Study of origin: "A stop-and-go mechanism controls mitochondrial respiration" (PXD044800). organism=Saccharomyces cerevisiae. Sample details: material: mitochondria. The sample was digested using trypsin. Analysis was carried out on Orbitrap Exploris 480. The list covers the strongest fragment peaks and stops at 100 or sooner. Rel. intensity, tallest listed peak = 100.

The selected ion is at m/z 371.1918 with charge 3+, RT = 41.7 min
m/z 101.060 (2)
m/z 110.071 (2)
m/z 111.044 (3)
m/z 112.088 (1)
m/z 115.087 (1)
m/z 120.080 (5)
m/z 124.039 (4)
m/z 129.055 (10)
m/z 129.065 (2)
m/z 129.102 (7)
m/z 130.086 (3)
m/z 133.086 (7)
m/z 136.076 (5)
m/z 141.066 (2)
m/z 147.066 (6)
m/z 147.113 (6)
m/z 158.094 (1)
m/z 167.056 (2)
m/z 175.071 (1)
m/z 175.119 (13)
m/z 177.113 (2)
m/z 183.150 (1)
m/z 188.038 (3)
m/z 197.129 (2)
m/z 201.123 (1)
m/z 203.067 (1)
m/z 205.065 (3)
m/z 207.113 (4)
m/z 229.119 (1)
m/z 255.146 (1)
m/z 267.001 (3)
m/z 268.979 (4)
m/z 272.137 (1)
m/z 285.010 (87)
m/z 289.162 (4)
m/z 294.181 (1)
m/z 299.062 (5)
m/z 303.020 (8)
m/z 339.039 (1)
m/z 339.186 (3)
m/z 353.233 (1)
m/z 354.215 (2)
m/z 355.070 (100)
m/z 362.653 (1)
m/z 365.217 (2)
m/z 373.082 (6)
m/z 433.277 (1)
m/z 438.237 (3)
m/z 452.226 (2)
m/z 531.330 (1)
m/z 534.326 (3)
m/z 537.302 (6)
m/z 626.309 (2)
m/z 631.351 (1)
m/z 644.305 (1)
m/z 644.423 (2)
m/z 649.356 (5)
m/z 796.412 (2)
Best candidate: LDSFDTK[Carbamidomethyl]TK
Reliability: 40%
Fragment matches: 120.080 is F immonium, 129.102 is y(1)-18, 130.086 is y(1)-17, 147.113 is y(1), 201.123 is a(2), 229.119 is b(2), 433.277 is y(3), 534.326 is y(4), 631.351 is y(5)-18, 649.356 is y(5), 796.412 is y(6)